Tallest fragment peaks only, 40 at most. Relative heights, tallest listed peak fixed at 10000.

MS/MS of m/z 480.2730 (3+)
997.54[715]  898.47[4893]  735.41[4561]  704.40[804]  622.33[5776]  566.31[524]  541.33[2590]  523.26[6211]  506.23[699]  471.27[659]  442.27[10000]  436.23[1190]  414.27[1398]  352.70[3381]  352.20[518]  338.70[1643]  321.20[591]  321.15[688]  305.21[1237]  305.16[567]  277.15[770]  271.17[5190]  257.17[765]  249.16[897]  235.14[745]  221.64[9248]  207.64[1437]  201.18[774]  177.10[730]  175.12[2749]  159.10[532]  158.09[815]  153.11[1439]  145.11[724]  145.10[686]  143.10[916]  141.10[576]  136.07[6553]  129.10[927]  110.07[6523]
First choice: [iTRAQ8plex]-HVYLVSGGFR 0.99
Mods: an iTRAQ 8-plex tag on the N-terminus
Calculated monoisotopic mass: 1437.8035 Da
Error: -4.4 ppm
Share of listed intensity explained: 84%
Protein match: phosphoserine phosphatase (PTTT1_LOCUS46001, A0A8J9TCF7)
Residues: 118-127
Taxon: Phaeodactylum tricornutum
Residues whose order the peaks leave open: G7-F9
Interpreted peaks:
110.07,immonium H
136.07,immonium Y
158.09,y1-17
175.12,y1
221.64,b1(2+)
249.16,int YL-28
271.17,b2(2+)
277.15,int YL
305.16,y2-17
305.21,intact tag
352.70,b3(2+)
414.27,a1
436.23,y4
442.27,b1
506.23,y5-17
523.26,y5
541.33,b2
622.33,y6
704.40,b3
735.41,y7
898.47,y8
997.54,y9

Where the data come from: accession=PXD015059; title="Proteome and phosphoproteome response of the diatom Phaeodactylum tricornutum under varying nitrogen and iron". The biological source of the sample is Phaeodactylum tricornutum. Peptides were produced with trypsin as the protease. The mass spectrometer used for acquisition was LTQ Orbitrap Velos.